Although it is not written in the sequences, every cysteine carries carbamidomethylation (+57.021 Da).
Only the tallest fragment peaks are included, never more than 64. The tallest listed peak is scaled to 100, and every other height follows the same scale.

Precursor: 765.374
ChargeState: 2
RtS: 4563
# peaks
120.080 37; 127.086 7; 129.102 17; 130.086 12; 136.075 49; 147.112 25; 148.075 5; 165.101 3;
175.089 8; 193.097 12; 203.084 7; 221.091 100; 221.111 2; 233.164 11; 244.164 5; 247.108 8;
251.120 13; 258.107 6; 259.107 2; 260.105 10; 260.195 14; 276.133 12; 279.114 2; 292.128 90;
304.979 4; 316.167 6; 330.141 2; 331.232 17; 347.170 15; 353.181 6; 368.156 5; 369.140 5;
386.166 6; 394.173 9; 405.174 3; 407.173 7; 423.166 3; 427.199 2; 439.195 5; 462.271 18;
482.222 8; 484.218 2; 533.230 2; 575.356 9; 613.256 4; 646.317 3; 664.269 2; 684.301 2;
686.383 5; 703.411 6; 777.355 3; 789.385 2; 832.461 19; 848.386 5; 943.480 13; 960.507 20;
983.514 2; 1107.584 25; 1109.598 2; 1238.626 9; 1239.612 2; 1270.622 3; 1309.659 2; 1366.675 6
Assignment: YGAMFQEQLMALK
Match probability: 99%
Alternatives: -
Modifications: none
Explained intensity: 81%
Backbone bonds with an ion: 12 of 12
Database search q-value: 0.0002
Protein: Nuclear mitotic apparatus protein 1 (Numa1, E9Q7G0)
Location: 821-833
Residues whose order the peaks leave open: none
What each peak is: 120.080: imm F, 129.102: y1-H2O, 130.086: y1-NH3, 136.075: imm Y, 147.112: y1, 193.097: a2, 203.084: b2-H2O, 221.091: b2, 251.120: int. MF-CO, 258.107: int. QE, 260.105: int. GAM, 260.195: y2, 276.133: int. FQ, 279.114: int. MF, 292.128: b3, 316.167: int. LMA, 331.232: y3, 368.156: int. QEQ-H2O, 386.166: int. QEQ, 405.174: int. FQE, 407.173: int. MFQ, 423.166: b4, 462.271: y4, 533.230: int. FQEQ, 575.356: y5, 686.383: y6-NH3, 703.411: y6, 832.461: y7, 943.480: y8-NH3, 960.507: y8, 1107.584: y9, 1238.626: y10, 1309.659: y11, 1366.675: y12

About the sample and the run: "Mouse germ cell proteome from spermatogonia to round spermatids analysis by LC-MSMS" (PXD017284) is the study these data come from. Origin (species): Mus musculus. Sample details: material: male germ cells; fraction: fraction 4. Proteins were cut into peptides with trypsin. The measurements used Q Exactive HF as the mass spectrometer and HCD for fragmentation.